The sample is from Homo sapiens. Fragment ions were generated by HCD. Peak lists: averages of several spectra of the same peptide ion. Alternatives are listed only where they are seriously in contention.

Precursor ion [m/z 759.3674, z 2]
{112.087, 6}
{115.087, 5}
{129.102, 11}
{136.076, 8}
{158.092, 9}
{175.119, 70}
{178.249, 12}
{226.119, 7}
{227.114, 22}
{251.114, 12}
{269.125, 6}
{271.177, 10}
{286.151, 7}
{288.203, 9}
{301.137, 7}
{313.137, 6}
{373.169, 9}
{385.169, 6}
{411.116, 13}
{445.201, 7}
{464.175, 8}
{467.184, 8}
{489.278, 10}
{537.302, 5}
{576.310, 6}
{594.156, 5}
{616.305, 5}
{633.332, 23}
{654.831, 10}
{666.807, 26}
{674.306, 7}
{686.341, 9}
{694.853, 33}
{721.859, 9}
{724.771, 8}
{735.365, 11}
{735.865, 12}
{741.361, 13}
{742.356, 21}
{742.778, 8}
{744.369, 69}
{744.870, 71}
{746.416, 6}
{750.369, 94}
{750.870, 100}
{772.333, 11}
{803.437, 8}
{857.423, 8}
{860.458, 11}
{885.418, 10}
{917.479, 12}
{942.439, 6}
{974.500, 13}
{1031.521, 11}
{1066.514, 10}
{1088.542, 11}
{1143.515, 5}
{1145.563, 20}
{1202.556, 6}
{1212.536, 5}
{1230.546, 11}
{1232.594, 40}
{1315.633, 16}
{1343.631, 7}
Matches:
#1 RESNGDSRGNRNR (probable)
Chemical formula: C55H96N28O23 | Calculated mass: 1516.7203 Da | Bond coverage: 5 of 12 | Source protein: Echinoderm microtubule-associated protein-like 1 (EML1, O00423) | Residues: 145-157 | Protein's organism: Homo sapiens
Assigned peaks: 175.12 y1; 974.50 y8; 1031.52 y9; 1145.56 y10; 1232.59 y11; 286.15 b2; 1343.63 b12; 158.09 y1-NH3; 269.13 b2-NH3; 1212.54 b11-NH3; 1315.63 a12; 750.37 precursor-H2O 2+; 750.87 precursor-NH3 2+; 112.09 imm. R-NH3